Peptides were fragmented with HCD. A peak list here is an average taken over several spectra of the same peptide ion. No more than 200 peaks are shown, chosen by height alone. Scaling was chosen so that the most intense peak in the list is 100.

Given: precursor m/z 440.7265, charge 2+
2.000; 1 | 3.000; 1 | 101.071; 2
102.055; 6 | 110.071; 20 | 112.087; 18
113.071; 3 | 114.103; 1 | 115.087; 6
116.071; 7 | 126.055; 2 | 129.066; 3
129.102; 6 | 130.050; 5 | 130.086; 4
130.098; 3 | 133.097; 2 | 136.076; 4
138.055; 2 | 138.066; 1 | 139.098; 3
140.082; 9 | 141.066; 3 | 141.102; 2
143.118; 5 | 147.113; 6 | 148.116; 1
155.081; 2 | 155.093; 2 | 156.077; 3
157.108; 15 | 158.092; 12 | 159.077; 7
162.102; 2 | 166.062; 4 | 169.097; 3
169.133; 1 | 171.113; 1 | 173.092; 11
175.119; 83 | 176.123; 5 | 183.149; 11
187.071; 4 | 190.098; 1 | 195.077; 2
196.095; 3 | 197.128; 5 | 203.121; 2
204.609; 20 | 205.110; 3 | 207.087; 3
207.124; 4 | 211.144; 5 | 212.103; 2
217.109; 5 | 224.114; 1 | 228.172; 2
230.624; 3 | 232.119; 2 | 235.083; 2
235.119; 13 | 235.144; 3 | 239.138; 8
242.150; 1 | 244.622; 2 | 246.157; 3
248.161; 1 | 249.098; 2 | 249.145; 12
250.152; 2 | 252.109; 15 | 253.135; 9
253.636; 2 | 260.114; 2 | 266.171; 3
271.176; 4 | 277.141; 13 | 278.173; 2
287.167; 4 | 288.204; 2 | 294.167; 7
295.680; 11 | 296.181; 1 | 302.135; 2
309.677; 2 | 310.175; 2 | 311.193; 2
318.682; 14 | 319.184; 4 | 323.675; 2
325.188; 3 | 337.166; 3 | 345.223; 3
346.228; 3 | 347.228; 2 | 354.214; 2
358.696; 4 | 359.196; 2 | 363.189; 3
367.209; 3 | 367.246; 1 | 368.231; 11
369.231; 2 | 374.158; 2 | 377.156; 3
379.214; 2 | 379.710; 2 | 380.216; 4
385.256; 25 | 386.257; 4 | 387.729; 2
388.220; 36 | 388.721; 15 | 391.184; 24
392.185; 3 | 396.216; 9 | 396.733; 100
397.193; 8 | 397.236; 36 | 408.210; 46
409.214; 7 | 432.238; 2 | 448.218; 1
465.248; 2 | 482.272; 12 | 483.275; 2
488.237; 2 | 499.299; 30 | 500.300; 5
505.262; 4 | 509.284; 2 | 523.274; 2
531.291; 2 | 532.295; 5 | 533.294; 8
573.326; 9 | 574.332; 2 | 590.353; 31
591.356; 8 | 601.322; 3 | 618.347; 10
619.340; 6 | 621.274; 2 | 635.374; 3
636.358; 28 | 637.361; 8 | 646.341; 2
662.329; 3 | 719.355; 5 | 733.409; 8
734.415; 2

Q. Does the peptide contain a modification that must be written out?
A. Yes, record oxidation on M1.

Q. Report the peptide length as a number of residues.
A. 7 amino acid residues.

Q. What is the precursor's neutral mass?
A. The expression (m/z − 1.00728) × 2 evaluates to 879.438 Da.

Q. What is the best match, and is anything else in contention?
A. M[Oxidation]PHNPIR
P(correct): 99%
Lower-ranked matches: none close

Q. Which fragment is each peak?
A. immonium H = 110.071, immonium R-NH3 = 112.087, y1-H2O = 157.108, y1-NH3 = 158.092, y1 = 175.119, y1 M+1 = 176.123, y4^2 = 250.152, y2-NH3 = 271.176, y2 = 288.204, y5^2 = 318.682, y5^2 M+1 = 319.184, internal NPI = 325.188, y6-NH3^2 = 358.696, y6-NH3^2 M+1 = 359.196, y6^2 = 367.209, y3-H2O = 367.246, y3-NH3 = 368.231, y3-NH3 M+1 = 369.231, y3 = 385.256, y3 M+1 = 386.257, y4-NH3 = 482.272, y4-NH3 M+1 = 483.275, y4 = 499.299, y4 M+1 = 500.300, y5 = 636.358, y5 M+1 = 637.361, y6 = 733.409, y6 M+1 = 734.415

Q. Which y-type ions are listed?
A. y1, y2, y3, y4, y5 and y6.